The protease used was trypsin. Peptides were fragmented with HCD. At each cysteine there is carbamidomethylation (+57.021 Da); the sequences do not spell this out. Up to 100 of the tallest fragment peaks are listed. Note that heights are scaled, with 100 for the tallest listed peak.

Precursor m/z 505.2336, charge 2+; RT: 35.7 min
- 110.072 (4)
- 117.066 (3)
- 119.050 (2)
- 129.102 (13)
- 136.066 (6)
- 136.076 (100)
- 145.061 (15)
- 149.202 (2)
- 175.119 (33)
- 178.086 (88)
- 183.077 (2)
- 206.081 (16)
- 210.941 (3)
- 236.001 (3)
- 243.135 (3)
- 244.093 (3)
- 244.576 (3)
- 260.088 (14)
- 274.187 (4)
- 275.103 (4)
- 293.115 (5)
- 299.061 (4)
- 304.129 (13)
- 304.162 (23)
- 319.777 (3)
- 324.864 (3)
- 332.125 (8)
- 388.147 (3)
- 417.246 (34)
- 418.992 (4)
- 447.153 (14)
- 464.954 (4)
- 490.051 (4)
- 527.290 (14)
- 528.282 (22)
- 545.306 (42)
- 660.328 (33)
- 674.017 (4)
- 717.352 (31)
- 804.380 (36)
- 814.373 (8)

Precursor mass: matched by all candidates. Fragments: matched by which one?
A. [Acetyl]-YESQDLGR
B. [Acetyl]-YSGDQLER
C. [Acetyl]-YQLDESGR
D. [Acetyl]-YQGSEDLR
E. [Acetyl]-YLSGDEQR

Candidate B.

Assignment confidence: 0.99
Peak assignments:
ion	m/z
y1	175.12
y2	304.16
y3	417.25
y4	545.31
y5	660.33
y6	717.35
y7	804.38
b1	206.08
b2	293.12
y4-H2O	527.29
y4-NH3	528.28
b2-H2O	275.10
b3-H2O	332.13
b4-H2O	447.15
a1	178.09
int. SG-CO	117.07
int. SG	145.06
int. LE	243.14
int. DQ	244.09
int. SGD	260.09
int. SGDQ	388.15
Y immonium	136.08